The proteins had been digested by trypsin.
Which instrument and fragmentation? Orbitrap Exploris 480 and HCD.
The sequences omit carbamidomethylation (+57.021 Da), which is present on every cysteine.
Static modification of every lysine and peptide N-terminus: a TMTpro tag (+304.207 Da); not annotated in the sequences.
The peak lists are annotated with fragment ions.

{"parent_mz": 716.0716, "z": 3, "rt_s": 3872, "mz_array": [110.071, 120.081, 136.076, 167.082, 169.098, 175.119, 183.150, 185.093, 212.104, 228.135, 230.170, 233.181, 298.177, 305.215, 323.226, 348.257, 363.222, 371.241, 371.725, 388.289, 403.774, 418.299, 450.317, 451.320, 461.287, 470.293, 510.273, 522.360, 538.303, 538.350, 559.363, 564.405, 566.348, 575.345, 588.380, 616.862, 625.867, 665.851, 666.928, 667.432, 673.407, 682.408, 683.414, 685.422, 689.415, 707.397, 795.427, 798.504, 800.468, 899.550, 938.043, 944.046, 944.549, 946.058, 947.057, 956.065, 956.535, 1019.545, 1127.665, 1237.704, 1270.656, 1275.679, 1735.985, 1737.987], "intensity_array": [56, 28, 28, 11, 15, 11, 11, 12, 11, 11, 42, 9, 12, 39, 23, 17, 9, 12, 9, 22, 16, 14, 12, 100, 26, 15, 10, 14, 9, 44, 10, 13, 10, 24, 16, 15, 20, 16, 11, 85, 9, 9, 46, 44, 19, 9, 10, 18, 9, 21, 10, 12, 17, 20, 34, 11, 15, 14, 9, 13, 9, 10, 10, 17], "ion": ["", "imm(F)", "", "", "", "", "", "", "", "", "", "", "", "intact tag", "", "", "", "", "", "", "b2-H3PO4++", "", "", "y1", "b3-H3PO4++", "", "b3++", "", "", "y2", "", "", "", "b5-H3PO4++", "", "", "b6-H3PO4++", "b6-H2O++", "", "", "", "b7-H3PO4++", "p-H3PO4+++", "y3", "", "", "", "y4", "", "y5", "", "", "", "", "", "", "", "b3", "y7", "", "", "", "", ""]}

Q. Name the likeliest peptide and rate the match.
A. KS[Phospho]DVETIFSK
Probability correct: 0.99
Runners-up: none